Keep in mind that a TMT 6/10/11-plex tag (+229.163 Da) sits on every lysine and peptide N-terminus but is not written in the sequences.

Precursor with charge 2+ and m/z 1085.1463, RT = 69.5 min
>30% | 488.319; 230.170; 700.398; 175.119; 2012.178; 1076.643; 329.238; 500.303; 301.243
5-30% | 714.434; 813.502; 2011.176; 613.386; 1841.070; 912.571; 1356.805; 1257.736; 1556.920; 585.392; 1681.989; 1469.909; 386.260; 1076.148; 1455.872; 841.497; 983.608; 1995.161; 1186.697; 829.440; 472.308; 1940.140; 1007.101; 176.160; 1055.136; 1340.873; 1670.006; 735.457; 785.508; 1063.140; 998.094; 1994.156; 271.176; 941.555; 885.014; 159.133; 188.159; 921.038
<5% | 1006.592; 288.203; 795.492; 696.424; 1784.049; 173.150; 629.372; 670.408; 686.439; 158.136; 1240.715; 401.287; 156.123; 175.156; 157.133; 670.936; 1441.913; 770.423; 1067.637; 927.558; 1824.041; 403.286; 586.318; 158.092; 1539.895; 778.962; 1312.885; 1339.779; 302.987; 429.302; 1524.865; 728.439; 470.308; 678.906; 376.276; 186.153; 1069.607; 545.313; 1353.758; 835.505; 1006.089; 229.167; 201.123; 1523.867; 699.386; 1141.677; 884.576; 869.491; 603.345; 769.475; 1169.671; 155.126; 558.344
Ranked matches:
#1 VGNLTVVAKEPDSILR | 0.99
Modifications: only the fixed ones; Elemental formula: C91[13C]8H171N23[15N]2O28; Theoretical neutral mass: 2168.2934 Da; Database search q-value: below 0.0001; Residues the ladder does not order: none
Assignments: 158.092 is y(1)-NH3 | 175.119 is y(1) | 201.123 is internal-TV | 230.170 is tag ion | 271.176 is y(2)-NH3 | 288.203 is y(2) | 301.243 is a(1) | 329.238 is b(1) | 386.260 is b(2) | 401.287 is y(3) | 429.302 is internal-AK | 470.308 is y(4)-H2O | 472.308 is a(3) | 488.319 is y(4) | 500.303 is b(3) | 558.344 is internal-AKE | 585.392 is a(4) | 586.318 is y(5)-NH3 | 603.345 is y(5) | 613.386 is b(4) | 629.372 is y(9)(2+) | 670.936 is b(9)(2+) | 678.906 is y(10)(2+) | 686.439 is a(5) | 696.424 is b(5)-H2O | 699.386 is internal-KEPD | 700.398 is y(6) | 714.434 is b(5) | 728.439 is y(11)(2+) | 735.457 is b(10)(2+) | 778.962 is y(12)(2+) | 785.508 is a(6) | 795.492 is b(6)-H2O | 813.502 is b(6) | 829.440 is y(7) | 835.505 is y(13)(2+) | 841.497 is b(12)(2+) | 884.576 is a(7) | 885.014 is b(13)(2+) | 912.571 is b(7) | 921.038 is y(15)(2+) | 941.555 is b(14)(2+) | 983.608 is b(8) | 998.094 is b(15)(2+) | 1076.148 is precursor-H2O(2+) | 1076.643 is precursor-NH3(2+) | 1169.671 is y(8)-NH3 | 1186.697 is y(8) | 1240.715 is y(9)-NH3 | 1257.736 is y(9) | 1339.779 is y(10)-NH3 | 1340.873 is b(9) | 1356.805 is y(10) | 1441.913 is a(10) | 1455.872 is y(11) | 1469.909 is b(10) | 1539.895 is y(12)-NH3 | 1556.920 is y(12) | 1670.006 is y(13) | 1681.989 is b(12) | 1784.049 is y(14) | 1824.041 is y(15)-NH3 | 1841.070 is y(15)

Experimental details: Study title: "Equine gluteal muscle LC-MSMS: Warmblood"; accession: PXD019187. The sample under study is from Equus caballus. The study asks which molecular changes drive myofibrillar myopathy (MFM) in Warmblood horses. Gluteus medius biopsies from 5 MFM and 4 control Warmblood horses were profiled by TMT10 quantitative proteomics alongside a separate mRNA-seq dataset. Sample details: strain: Warmblood; material: gluteus medius muscle; mixed groups: myofibrillar myopathy and control horses in one TMT10 set; extract: RIPA buffer protein extract, tryptic peptides. Protease for the digest: trypsin. MS used: Q Exactive HF.